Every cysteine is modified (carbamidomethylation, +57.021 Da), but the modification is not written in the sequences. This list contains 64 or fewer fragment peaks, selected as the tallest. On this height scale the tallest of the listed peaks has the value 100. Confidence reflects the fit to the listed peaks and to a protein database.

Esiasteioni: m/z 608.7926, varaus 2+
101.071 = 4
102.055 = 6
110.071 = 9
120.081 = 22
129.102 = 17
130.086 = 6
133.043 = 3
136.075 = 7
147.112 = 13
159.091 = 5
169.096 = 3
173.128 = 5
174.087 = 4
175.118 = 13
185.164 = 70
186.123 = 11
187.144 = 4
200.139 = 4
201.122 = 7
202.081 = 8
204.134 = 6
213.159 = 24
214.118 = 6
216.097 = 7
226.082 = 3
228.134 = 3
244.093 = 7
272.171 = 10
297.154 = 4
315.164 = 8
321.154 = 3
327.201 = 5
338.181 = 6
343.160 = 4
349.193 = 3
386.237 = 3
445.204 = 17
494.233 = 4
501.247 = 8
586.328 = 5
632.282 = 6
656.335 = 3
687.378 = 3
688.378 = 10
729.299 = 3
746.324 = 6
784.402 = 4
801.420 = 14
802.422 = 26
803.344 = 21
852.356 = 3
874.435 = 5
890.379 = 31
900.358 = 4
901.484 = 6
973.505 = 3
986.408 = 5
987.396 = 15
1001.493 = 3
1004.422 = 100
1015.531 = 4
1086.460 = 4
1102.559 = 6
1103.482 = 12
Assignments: {"136.075": "immonium Y", "174.087": "internal NS-CO", "175.118": "y1", "185.164": "a2", "186.123": "internal VN-CO", "202.081": "internal NS", "213.159": "b2", "214.118": "internal VN", "321.154": "y2-NH3", "327.201": "b3", "338.181": "y2", "501.247": "y3", "632.282": "y4", "729.299": "y5-NH3", "746.324": "y5", "803.344": "y6", "890.379": "y7", "986.408": "y8-H2O", "987.396": "y8-NH3", "1004.422": "y8", "1086.460": "y9-NH3", "1103.482": "y9"}
Peptide matches: {"IVNSGNMYYR": "confident, 99%"}
Modifications: none | Calculated monoisotopic mass: 1215.5706 Da | Matched intensity: 56% | Cleavages seen: 9 of 9 | Order not fixed by the main ion series: none

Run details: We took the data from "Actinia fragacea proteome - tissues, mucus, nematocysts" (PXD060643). The sample was taken from Actinia fragacea. Protein cleavage by trypsin. The instrument was Q Exactive HF.